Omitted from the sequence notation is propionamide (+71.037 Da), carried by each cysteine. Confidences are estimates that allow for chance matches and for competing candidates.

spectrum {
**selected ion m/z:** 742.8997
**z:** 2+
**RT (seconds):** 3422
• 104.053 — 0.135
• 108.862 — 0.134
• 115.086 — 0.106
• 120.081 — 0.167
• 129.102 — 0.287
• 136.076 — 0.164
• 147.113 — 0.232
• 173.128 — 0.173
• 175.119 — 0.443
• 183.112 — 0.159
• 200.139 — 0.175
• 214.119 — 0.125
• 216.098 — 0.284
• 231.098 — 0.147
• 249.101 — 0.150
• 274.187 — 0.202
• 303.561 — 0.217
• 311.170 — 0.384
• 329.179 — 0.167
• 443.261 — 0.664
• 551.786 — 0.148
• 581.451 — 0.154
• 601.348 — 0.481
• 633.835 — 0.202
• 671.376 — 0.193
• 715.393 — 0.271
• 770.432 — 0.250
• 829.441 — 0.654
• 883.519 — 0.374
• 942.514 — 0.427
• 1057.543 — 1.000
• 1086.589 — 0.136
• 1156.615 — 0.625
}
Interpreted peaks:
mz,ion
104.053,immonium M
173.128,a2+
175.119,y1+
183.112,b2-H2O+
216.098,int SQ
274.187,y2+
311.170,b3-H2O+
329.179,b3+
601.348,y5+
633.835,y11-H2O++
715.393,y6+
829.441,y7+
942.514,y8+
1057.543,y9+
1156.615,y10+
Call: LSQVDLNNPMVVR
Reliability: 99%
PTMs: none
Chemical formula: C63H109N19O20S
Precursor mass error: +2.1 ppm
Cleavages seen: 8 of 12
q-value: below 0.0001
From protein: N-acetylated-alpha-linked acidic dipeptidase 2 (NAALAD2, A0AAA9TAD7)
Location: 640-652
Precursor neutral mass: 1483.785 Da
Order taken from the database: L1-Q3, P9-V11

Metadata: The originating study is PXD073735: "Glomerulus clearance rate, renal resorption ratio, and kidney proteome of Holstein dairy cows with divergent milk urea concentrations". The biological source of the sample is Bos taurus. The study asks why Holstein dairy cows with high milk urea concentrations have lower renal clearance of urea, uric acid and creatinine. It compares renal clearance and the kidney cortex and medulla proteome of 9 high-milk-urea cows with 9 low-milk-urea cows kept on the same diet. Sample details: strain: German Holstein; material: kidney cortex and medulla; medium: total mixed ration, 15% crude protein. The proteins underwent trypsin digestion. Analysis was carried out on Q Exactive HF.